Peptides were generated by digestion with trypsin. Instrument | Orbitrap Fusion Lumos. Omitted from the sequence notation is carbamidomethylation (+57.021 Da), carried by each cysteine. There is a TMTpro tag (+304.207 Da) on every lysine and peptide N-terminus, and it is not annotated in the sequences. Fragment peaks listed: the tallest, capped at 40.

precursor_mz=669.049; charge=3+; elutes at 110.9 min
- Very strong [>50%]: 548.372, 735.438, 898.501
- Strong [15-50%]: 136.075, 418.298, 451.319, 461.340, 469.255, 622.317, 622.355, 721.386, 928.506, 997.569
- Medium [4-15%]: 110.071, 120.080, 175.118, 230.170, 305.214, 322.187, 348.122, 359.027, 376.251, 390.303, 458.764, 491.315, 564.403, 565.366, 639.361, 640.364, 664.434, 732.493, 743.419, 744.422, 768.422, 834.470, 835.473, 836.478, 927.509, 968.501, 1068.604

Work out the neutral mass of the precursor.
Neutral mass = 3 × (m/z − 1.00728) = 2004.125 Da.

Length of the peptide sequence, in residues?
The peptide has 12 residues.

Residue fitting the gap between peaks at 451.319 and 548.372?
The spacing comes out at 97.053. That corresponds to proline (P), residue mass 97.053.

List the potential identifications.
SVMLYVAEM[+15.9949]IPK
Certainty: 99%

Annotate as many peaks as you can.
548.372 y2, 898.501 b5, 735.438 b4, 451.319 y1, 997.569 b6, 136.075 imm Y, 622.355 b3, 305.214 intact tag, 1068.604 b7, 491.315 b2, 348.122 internal AEM[+15.9949]